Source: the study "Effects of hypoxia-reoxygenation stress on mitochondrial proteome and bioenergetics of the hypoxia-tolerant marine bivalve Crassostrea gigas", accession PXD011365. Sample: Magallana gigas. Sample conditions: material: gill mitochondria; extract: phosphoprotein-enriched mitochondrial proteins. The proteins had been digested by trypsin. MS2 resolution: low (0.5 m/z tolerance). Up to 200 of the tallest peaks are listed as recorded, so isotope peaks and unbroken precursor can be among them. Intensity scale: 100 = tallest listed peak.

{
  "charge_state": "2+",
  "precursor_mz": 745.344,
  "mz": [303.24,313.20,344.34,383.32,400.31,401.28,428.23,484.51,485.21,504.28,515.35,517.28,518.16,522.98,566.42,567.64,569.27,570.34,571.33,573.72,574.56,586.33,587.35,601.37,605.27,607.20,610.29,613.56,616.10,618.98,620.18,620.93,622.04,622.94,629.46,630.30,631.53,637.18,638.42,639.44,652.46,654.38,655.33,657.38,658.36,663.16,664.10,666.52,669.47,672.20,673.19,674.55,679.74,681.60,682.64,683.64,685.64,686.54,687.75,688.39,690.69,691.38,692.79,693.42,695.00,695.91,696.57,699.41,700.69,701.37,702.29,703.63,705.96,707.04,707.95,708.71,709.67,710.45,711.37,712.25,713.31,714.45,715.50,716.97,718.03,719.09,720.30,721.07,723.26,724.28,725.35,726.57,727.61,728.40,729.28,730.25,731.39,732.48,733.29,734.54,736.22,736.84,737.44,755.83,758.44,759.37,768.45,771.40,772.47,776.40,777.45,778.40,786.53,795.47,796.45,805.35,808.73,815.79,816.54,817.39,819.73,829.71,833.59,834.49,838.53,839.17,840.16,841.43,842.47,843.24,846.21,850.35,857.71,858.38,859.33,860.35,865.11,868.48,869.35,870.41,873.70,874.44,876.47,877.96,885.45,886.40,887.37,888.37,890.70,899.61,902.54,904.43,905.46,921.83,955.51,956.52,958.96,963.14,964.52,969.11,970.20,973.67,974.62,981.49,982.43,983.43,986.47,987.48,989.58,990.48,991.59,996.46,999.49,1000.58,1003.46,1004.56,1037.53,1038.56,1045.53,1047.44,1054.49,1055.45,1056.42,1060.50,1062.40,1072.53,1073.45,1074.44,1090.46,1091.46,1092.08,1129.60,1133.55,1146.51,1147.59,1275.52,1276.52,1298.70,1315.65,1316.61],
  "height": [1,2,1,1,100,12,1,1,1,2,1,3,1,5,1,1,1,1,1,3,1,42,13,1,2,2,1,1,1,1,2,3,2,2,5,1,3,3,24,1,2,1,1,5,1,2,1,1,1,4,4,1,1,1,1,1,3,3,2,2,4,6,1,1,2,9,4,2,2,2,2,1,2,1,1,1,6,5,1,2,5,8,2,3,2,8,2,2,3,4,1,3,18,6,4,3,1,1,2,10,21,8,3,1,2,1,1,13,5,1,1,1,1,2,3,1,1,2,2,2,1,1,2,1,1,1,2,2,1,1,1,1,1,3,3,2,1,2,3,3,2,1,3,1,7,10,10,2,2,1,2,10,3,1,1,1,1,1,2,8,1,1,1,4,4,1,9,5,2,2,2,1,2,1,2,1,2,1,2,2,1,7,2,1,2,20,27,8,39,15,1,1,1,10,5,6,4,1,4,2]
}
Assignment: TLEC(+57.02)TNGGAWPQR - almost certain, 99%
Mods: carbamidomethylation on C4
Formula: C62H96N20O21S
Monoisotopic mass: 1488.6780 Da
Bonds covered: 10 of 12
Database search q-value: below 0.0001
Neutral mass: 1488.673 Da
Order not shown by the fragments: T1-L2, P11-Q12
Interpreted peaks:
* 400.31 = y_3
* 401.28 = y_3 isotope
* 504.28 = b_4
* 586.33 = y_4
* 605.27 = b_5
* 638.42 = y_11++
* 657.38 = y_5
* 658.36 = y_5 isotope
* 701.37 = b_6-H2O
* 714.45 = y_6
* 715.50 = y_6 isotope
* 736.22 = parent-H2O++
* 771.40 = y_7
* 772.47 = y_7 isotope
* 868.48 = y_8-NH3
* 885.45 = y_8
* 886.40 = b_9-H2O
* 887.37 = b_9-NH3
* 888.37 = b_9-NH3 isotope
* 904.43 = b_9
* 905.46 = b_9 isotope
* 986.47 = y_9
* 987.48 = y_9 isotope
* 1072.53 = b_10-H2O
* 1073.45 = b_10-NH3
* 1074.44 = b_10-NH3 isotope
* 1090.46 = b_10
* 1091.46 = b_10 isotope
* 1146.51 = y_10
* 1147.59 = y_10 isotope
* 1275.52 = y_11
* 1276.52 = y_11 isotope
* 1315.65 = b_12
* 1316.61 = b_12 isotope